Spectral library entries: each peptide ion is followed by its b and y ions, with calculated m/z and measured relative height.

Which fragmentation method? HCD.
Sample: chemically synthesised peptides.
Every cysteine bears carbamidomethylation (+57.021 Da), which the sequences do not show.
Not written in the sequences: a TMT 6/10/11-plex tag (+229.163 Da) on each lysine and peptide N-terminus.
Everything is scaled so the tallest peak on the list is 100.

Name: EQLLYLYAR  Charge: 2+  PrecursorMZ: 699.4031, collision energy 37
175.119; 70 "y1"
246.156; 9 "y2"
359.213; 39 "b1"
409.219; 11 "y3"
487.271; 43 "b2"
522.303; 10 "y4"
600.355; 61 "b3"
713.440; 100 "b4"
798.451; 21 "y6"
876.503; 99 "b5"
911.535; 20 "y7"
989.587; 52 "b6"
1039.594; 40 "y8"
1152.650; 11 "b7"
1223.687; 13 "b8"

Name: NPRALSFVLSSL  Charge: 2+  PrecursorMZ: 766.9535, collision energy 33
132.102; 5 "y1"
219.134; 23 "y2"
306.166; 12 "y3"
344.213; 16 "b1"
419.250; 5 "y4"
434.764; 3 "b6++"
508.298; 17 "b7++"
518.318; 2 "y5"
557.832; 70 "b8++"
597.367; 2 "b3"
614.374; 100 "b9++"
657.890; 89 "b10++"
668.404; 1 "b4"
701.406; 50 "b11++"
781.488; 3 "b5"
868.520; 2 "b6"
1015.589; 7 "b7"
1114.657; 19 "b8"
1189.694; 11 "y11"
1227.741; 18 "b9"
1314.773; 5 "b10"

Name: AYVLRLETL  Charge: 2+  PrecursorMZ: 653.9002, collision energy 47
132.102; 12 "y1"
233.150; 15 "y2"
301.207; 56 "b1"
416.766; 14 "b5++"
464.271; 93 "b2"
473.308; 2 "b6++"
475.276; 1 "y4"
537.829; 3 "b7++"
563.339; 100 "b3"
588.353; 2 "b8++"
631.377; 10 "y5"
676.423; 26 "b4"
744.461; 4 "y6"
843.530; 2 "y7"
1006.593; 3 "y8"

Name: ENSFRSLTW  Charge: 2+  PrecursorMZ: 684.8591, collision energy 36
205.097; 100 "y1"
306.145; 100 "y2"
359.213; 65 "b1"
432.232; 78 "b5++"
473.256; 34 "b2"
475.748; 38 "b6++"
532.290; 64 "b7++"
560.288; 77 "b3"
582.814; 60 "b8++"
662.362; 21 "y5"
707.356; 57 "b4"
809.430; 18 "y6"
896.462; 30 "y7"
1010.505; 92 "y8"

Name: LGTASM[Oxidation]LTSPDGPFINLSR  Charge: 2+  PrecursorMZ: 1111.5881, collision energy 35
175.119; 7 "y1"
262.151; 3 "y2"
343.254; 13 "b1"
375.235; 2 "y3"
400.276; 7 "b2"
489.278; 4 "y4"
501.323; 10 "b3"
572.361; 11 "b4"
602.362; 2 "y5"
659.393; 11 "b5"
806.428; 3 "b6"
846.483; 4 "y7"
903.505; 100 "y8"
919.512; 3 "b7"
1018.532; 2 "y9"
1020.560; 4 "b8"
1107.592; 5 "b9"
1115.584; 14 "y10"
1202.616; 12 "y11"
1303.664; 10 "y12"
1319.671; 5 "b11"
1416.748; 5 "y13"
1473.746; 4 "b13"

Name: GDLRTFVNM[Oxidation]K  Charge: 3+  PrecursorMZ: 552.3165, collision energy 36
287.192; 3 "b1"
319.181; 3 "y3++"
336.206; 11 "b4++"
376.276; 24 "y1"
386.729; 4 "b5++"
402.219; 100 "b2"
460.264; 5 "b6++"
509.798; 4 "b7++"
515.303; 5 "b3"
523.311; 4 "y2"
566.819; 8 "b8++"
627.366; 29 "y8++"
637.354; 9 "y3"
671.404; 1 "b4"
736.422; 4 "y4"
883.491; 1 "y5"
984.539; 1 "y6"
1018.588; 3 "b7"
1132.631; 1 "b8"

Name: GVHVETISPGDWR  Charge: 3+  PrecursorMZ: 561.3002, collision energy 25
175.119; 28 "y1"
262.163; 94 "b3++"
287.192; 3 "b1"
311.697; 33 "b4++"
315.653; 15 "y5++"
359.169; 5 "y6++"
361.198; 100 "y2"
376.219; 74 "b5++"
386.260; 28 "b2"
426.742; 67 "b6++"
476.225; 1 "y3"
483.285; 4 "b7++"
523.319; 89 "b3"
526.801; 12 "b8++"
533.247; 7 "y4"

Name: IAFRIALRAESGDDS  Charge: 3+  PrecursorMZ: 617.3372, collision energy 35
106.050; 44 "y1"
221.077; 44 "y2"
343.254; 33 "b1"
359.234; 100 "b4++"
414.291; 61 "b2"
451.295; 17 "b6++"
507.837; 17 "b7++"
561.360; 44 "b3"
754.379; 22 "y14++"
815.467; 22 "b13++"
1020.459; 11 "y10"
1133.543; 22 "y11"

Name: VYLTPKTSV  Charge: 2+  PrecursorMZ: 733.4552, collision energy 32
329.239; 100 "b1"
380.742; 1 "y5++"
492.302; 43 "b2"
580.876; 25 "b6++"
605.386; 41 "b3"
631.400; 22 "b7++"
663.424; 6 "y4"
674.916; 21 "b8++"
706.434; 50 "b4"
760.477; 80 "y5"
861.524; 26 "y6"
974.608; 16 "y7"
1137.672; 33 "y8"

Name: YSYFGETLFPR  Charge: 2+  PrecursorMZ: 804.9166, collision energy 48
175.119; 95 "y1"
272.172; 86 "y2"
393.234; 91 "b1"
419.240; 20 "y3"
480.266; 100 "b2"
532.324; 12 "y4"
633.372; 25 "y5"
643.329; 98 "b3"
762.414; 23 "y6"
790.397; 43 "b4"
819.436; 9 "y7"
847.419; 54 "b5"
966.504; 3 "y8"
976.461; 52 "b6"
1077.509; 9 "b7"